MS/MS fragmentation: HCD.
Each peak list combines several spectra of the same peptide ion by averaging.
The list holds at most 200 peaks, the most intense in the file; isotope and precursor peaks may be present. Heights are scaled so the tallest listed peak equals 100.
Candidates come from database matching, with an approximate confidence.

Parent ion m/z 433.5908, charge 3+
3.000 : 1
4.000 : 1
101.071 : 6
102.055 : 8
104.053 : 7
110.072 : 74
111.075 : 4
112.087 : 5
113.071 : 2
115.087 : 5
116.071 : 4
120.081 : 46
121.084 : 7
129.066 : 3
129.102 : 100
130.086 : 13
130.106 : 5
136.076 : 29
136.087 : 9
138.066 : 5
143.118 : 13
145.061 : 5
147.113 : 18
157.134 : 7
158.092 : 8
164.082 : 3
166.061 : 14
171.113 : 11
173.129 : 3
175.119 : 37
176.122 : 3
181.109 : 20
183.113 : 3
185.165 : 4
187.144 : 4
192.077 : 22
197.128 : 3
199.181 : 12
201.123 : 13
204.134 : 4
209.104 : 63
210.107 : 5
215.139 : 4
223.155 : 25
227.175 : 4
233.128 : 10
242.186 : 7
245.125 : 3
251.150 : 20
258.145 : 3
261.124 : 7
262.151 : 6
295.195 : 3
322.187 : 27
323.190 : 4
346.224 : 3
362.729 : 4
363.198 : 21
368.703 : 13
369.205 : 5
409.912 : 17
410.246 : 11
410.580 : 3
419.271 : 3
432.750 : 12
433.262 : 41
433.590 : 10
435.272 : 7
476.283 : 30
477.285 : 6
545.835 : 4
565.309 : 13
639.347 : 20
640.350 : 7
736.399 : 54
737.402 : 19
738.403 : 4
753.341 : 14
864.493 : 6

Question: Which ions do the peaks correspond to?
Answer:
175.119 y1 +R
262.151 y2 +S
363.198 y3 +T
476.283 y4 +L
639.347 y5 +Y
736.399 y6 +P
368.703 y6^2
864.493 y7 +K
545.835 y9^2 +LL
409.912 y10^3 +H
209.104 b2 +AH
322.187 b3 +L
435.272 b4 +L
158.092 y1-17
245.125 y2-17
181.109 a2
433.590 parent^3
187.144 LT-28 internal
197.128 LT-18 internal
199.181 LL-28 internal
215.139 LT internal
223.155 HL-28 internal
227.175 LL internal
233.128 PY-28 internal
242.186 LK internal
251.150 HL internal
261.124 PY internal
110.072 imm(H)
112.087 imm(R-17)
136.076 imm(Y)
111.075 imm(H) M+1
176.122 y1 M+1
210.107 b2 M+1
323.190 b3 M+1
369.205 y6^2 M+1
410.246 y10^3 M+1
410.580 y10^3 M+2
477.285 y4 M+1
640.350 y5 M+1
737.402 y6 M+1
738.403 y6 M+2

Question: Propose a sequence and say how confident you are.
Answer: {"AHLLKPYLTSR": "very high"}